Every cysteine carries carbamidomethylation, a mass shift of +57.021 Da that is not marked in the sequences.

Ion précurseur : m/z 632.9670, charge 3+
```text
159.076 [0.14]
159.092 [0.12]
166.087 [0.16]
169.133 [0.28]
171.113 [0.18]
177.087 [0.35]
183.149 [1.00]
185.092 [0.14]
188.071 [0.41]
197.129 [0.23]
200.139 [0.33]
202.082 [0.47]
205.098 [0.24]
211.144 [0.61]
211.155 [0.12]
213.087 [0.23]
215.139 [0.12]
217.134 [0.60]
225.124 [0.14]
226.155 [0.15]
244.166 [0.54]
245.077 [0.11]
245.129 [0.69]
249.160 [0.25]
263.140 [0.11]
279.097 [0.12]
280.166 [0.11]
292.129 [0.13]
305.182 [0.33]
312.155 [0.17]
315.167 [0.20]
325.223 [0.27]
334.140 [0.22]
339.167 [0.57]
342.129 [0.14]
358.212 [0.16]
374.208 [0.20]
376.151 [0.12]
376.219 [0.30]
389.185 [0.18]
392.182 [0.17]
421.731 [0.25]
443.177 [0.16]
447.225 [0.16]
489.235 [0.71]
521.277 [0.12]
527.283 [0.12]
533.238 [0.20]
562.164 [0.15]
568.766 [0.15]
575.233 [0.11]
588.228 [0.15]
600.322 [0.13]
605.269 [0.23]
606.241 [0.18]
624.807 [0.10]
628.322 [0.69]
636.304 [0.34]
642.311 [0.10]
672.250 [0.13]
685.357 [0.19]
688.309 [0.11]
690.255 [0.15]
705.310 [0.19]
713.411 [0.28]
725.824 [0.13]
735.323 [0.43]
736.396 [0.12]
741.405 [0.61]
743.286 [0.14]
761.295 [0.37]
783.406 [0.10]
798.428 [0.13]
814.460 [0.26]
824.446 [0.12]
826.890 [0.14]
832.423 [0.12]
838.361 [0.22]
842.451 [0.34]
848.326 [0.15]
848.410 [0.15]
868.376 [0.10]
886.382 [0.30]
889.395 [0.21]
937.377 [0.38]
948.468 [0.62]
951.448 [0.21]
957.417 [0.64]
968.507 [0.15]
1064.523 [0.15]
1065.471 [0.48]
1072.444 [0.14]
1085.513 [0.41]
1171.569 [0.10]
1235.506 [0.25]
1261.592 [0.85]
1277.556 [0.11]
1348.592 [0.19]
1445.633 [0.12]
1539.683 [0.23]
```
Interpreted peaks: 177.087 -> y2 +SA, 305.182 -> y3 +K, 376.219 -> y4 +A, 735.323 -> y7 +EDD, 937.377 -> y9 +SD, 1065.471 -> y10 +K, 533.238 -> y10++, 1261.592 -> y12 +PV, 1539.683 -> y14 +YD, 826.890 -> y15++ +L, 245.129 -> b2 +FP, 358.212 -> b3 +L, 521.277 -> b4 +Y, 636.304 -> b5 +D, 832.423 -> b7 +PV, 159.076 -> y2-H2O, 217.134 -> a2, 312.155 -> int(DPV), 315.167 -> int(DAK), 325.223 -> int(PVK), 374.208 -> int(PLY), 376.151 -> int(YDP), 392.182 -> int(LYD), 489.235 -> int(PLYD), 527.283 -> int(PVKSD), 685.357 -> int(PLYDPV)
Plausible peptides:
* FPLYDPVKSDEDDAKSA: 0.99
Modifications: none; Molecular formula: C84H125N19O31; Calculated monoisotopic mass: 1895.8789 Da; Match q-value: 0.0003; Source protein: Pyr_redox_2 domain-containing protein (wah-1, Q9U229); Species: Caenorhabditis elegans; Measured neutral mass: 1895.879 Da

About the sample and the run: The specimen is from Caenorhabditis elegans. Sample conditions: strain: syp-4::ha(ie29); gfp::cosa-1(meIs8); genotype: HA-tagged SYP-4, GFP-tagged COSA-1; material: meiotic nuclei from germline; time: young adult (48 hours after L1); medium: peptone-enriched nematode growth medium with E. coli OP50; treatment: bait: anti-HA antibody (SYP-4::HA); extract: anti-HA immunoprecipitation, in-gel digestion. Protein cleavage by chymotrypsin.